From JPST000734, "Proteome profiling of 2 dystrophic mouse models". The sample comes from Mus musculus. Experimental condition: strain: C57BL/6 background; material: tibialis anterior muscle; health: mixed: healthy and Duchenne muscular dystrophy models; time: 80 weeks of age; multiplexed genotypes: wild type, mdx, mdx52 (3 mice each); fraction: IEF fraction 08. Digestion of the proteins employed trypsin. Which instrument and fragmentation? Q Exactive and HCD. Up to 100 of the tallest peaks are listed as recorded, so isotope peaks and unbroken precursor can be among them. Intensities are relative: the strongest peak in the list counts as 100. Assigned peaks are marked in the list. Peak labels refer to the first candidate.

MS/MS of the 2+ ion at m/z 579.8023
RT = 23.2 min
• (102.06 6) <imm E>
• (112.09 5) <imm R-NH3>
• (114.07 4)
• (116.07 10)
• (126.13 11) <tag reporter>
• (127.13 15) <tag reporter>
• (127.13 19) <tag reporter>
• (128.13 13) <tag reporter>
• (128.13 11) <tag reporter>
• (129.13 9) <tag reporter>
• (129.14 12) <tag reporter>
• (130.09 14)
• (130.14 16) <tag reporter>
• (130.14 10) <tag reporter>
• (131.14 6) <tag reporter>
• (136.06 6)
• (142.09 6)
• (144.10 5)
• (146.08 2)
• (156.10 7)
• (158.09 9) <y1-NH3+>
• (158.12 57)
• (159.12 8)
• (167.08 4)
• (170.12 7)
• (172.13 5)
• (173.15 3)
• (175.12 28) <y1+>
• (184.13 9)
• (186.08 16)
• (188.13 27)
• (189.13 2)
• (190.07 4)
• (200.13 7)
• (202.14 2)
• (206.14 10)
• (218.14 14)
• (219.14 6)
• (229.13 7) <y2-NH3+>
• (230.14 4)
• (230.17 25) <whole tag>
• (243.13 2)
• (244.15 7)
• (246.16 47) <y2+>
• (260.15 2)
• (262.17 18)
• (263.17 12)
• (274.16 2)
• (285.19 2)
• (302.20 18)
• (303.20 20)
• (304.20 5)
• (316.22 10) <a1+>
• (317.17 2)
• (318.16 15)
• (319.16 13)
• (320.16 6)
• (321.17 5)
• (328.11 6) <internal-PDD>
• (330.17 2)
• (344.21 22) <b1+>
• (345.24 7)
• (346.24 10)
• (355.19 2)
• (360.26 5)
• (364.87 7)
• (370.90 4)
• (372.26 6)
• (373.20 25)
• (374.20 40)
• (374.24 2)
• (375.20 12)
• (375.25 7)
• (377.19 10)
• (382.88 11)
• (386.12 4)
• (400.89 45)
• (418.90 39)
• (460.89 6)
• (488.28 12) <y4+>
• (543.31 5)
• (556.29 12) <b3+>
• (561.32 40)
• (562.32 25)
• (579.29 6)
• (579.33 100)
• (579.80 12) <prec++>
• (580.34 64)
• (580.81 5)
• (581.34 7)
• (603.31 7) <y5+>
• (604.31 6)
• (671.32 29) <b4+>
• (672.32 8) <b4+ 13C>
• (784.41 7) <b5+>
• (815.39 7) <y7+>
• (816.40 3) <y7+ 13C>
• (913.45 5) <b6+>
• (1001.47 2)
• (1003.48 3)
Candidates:
#1 [TMT6plex]-NPDDLEAR (confidence 0.99)
Modifications: a TMT 6/10/11-plex tag on the N-terminus
Elemental formula: C45[13C]4H80N13[15N]O18
Calculated mass: 1157.5880 Da
Explained intensity: 31%
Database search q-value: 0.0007
Order not fixed by the main ion series: P2-D3